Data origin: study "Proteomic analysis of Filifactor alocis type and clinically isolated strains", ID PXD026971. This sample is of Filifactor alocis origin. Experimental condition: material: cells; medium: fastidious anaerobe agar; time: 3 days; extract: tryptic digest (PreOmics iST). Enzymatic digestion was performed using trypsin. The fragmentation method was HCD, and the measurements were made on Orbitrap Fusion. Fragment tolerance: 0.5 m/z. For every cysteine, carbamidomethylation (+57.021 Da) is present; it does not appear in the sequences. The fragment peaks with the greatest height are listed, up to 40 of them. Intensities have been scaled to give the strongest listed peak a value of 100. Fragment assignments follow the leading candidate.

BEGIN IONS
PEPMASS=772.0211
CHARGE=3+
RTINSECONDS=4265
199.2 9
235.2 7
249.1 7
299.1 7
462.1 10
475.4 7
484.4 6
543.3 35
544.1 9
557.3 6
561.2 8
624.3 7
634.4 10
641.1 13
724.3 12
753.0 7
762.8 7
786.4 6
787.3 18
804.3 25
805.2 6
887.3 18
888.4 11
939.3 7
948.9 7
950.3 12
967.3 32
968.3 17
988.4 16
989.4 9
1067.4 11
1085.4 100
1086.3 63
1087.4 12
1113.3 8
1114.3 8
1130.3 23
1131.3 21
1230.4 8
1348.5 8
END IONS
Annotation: b2-NH3 = 249.1, y4 = 462.1, b7^2 = 484.4, y9^2 = 543.3, y5-NH3 = 544.1, y5 = 561.2, b5-NH3 = 624.3, b5 = 641.1, y6 = 724.3, b6 = 804.3, b6 isotope = 805.2, y7 = 887.3, y7 isotope = 888.4, a7 = 939.3, b7-NH3 = 950.3, b7 = 967.3, b7 isotope = 968.3, y8 = 988.4, y8 isotope = 989.4, y9-H2O = 1067.4, y9 = 1085.4, y9 isotope = 1086.3, b8-NH3 = 1113.3, b8 = 1130.3
ID: QHNFNYYYVPTYYVEGEK
How sure: 0.99
Modified residues: none | Calculated monoisotopic mass: 2313.0378 Da | Precursor error: +1.6 ppm | Explained intensity: 76% | Backbone bonds with an ion: 10 of 17 | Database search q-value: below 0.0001 | Precursor neutral mass: 2313.041 Da | Order not fixed by the main ion series: Q1-N5, E15-K18